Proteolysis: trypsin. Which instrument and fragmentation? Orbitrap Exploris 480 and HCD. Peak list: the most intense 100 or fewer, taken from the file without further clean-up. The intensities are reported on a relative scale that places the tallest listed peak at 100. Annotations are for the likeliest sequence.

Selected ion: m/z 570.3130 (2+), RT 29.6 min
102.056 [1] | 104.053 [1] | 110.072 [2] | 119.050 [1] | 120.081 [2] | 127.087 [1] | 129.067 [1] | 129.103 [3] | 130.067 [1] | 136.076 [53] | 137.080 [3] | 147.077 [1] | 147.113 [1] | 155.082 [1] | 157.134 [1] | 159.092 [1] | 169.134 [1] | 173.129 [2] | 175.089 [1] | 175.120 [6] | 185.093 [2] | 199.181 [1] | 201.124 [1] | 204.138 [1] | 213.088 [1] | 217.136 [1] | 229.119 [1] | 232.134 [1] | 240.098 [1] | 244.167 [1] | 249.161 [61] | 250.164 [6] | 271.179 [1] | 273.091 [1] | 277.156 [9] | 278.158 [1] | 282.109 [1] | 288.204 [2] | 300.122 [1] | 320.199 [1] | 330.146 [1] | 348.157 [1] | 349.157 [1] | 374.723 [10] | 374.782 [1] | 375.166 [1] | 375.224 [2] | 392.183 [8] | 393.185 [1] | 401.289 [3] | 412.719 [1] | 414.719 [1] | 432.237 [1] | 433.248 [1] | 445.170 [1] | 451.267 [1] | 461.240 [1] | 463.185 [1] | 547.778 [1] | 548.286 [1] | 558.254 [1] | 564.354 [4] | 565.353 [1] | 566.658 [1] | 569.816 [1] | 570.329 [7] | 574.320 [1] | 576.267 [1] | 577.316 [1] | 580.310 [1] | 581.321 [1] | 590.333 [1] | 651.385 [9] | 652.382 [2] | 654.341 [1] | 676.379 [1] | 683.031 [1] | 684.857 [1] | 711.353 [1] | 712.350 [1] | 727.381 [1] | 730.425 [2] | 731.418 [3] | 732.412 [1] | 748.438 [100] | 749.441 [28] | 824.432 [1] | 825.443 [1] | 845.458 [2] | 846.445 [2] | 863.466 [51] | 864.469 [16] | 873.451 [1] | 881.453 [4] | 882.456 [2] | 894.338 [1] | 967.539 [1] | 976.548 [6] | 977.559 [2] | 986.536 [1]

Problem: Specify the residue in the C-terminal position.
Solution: R = arginine.

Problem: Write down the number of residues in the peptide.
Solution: 9 residues long.

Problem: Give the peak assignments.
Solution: 136.076 imm(Y) | 137.080 imm(Y) 13C | 175.120 y1 | 185.093 internal PS | 201.124 internal ID-CO | 213.088 internal DP | 229.119 internal ID | 249.161 a2 | 250.164 a2 13C | 271.179 y2-NH3 | 277.156 b2 | 278.158 b2 13C | 282.109 internal DPS-H2O | 288.204 y2 | 300.122 internal DPS | 330.146 internal PSY-H2O | 348.157 internal PSY | 374.723 y6 2+ | 375.224 y6 2+ 13C | 392.183 b3 | 393.185 b3 13C | 401.289 y3 | 432.237 y7 2+ | 461.240 internal PSYI | 463.185 internal DPSY | 558.254 b5-H2O | 564.354 y4 | 565.353 y4 13C | 576.267 b5 | 651.385 y5 | 652.382 y5 13C | 730.425 y6-H2O | 731.418 y6-NH3 | 748.438 y6 | 749.441 y6 13C | 845.458 y7-H2O | 846.445 y7-NH3 | 863.466 y7 | 864.469 y7 13C | 976.548 y8 | 977.559 y8 13C

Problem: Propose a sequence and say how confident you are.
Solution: YIDPSYIIR, probability 99%